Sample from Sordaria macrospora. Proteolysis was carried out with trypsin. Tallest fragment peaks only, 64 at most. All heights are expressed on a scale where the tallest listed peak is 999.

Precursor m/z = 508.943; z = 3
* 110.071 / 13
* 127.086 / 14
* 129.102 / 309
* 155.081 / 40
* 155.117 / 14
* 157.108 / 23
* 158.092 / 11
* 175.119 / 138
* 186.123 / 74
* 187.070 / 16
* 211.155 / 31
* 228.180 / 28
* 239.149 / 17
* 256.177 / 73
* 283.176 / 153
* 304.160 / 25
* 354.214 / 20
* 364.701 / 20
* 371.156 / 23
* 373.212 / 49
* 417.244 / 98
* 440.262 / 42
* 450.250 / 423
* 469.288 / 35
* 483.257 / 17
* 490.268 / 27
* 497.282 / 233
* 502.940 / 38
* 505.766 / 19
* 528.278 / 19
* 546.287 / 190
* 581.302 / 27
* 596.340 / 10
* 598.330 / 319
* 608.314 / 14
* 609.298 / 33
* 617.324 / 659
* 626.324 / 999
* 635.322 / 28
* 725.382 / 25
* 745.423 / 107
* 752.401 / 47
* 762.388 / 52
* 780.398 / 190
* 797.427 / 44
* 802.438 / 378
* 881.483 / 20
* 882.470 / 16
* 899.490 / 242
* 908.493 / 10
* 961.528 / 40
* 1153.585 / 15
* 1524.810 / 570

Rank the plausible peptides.
RVPSGEPGKAELER (prob. 99%)

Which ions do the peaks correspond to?
127.086 [int(PG-CO)]; 155.081 [int(PG)]; 157.108 [y1-H2O]; 158.092 [y1-NH3]; 175.119 [y1]; 186.123 [int(GK)]; 187.070 [int(GE)]; 228.180 [a2]; 239.149 [b2-NH3]; 256.177 [b2]; 283.176 [int(PGK)]; 304.160 [y2]; 354.214 [int(PGKA)]; 364.701 [y6-NH3^2]; 371.156 [int(PSGE)]; 373.212 [y6^2]; 417.244 [y3]; 440.262 [b4]; 450.250 [y8^2]; 469.288 [a5]; 483.257 [int(PGKAE)]; 490.268 [b10^2]; 497.282 [b5]; 502.940 [precursor-H2O^3]; 505.766 [y9-H2O^2]; 528.278 [y4-H2O]; 546.287 [y4]; 596.340 [int(PGKAEL)]; 598.330 [a6]; 608.314 [b6-H2O]; 609.298 [b6-NH3]; 617.324 [y5]; 626.324 [b6]; 635.322 [y12^2]; 745.423 [y6]; 752.401 [a8]; 762.388 [b8-H2O]; 780.398 [b8]; 802.438 [y7]; 881.483 [y8-H2O]; 882.470 [y8-NH3]; 899.490 [y8]; 908.493 [b9]; 961.528 [b10-H2O]; 1524.810 [precursor]

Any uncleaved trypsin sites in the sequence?
Count: 2. Location: after R1 and K9.

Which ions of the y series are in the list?
y1, y2, y3, y4, y5, y6, y7, y8 and y12.

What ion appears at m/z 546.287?
Assignment for m/z 546.287: y4, i.e. the last 4 residues (ELER), charge 1+.

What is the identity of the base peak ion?
That peak, m/z 626.324, is b6: the first 6 residues (RVPSGE), charge 1+.